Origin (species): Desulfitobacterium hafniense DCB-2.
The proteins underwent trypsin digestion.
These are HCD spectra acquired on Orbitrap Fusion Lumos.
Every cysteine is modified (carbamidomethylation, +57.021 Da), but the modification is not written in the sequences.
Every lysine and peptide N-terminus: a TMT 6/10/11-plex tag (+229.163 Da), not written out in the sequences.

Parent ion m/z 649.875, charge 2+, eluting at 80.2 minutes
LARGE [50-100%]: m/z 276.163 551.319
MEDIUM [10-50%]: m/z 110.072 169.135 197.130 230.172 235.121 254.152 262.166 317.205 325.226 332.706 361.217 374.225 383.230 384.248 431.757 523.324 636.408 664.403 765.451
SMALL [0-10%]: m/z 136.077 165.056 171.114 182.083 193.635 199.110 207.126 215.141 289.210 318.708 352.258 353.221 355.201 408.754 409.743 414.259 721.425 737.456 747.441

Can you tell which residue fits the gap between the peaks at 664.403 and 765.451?
It works out to 101.048, which fits threonine (T) (residue mass 101.048).

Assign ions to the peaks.
182.083 -> y1 +Y; 317.205 -> b1 +S; 414.259 -> b2 +P; 551.319 -> b3 +H; 664.403 -> b4 +I; 765.451 -> b5 +T; 383.230 -> b5^2+; 431.757 -> b6^2+ +P; 747.441 -> b5-H2O; 374.225 -> b5-H2O^2+; 289.210 -> a1; 523.324 -> a3; 636.408 -> a4; 737.456 -> a5; 169.135 -> internal PV-CO; 171.114 -> internal TP-CO; 197.130 -> internal PV; 199.110 -> internal TP; 207.126 -> internal PH-CO; 215.141 -> internal IT; 235.121 -> internal PH; 254.152 -> internal PVG; 353.221 -> internal PVGV; 355.201 -> internal TPVG; 110.072 -> immonium H; 136.077 -> immonium Y; 230.172 -> cleaved tag

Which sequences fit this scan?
{"SPHITPVGVY": "99%"}

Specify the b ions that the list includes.
b1, b2, b3, b4, b5 and b6.

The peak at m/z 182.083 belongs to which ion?
m/z 182.083, ion y1, the last residue (Y), charge 1+.

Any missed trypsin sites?
None.

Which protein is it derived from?
Alanine racemase (Dhaf_4842, B8FZ85), residues 151 to 160.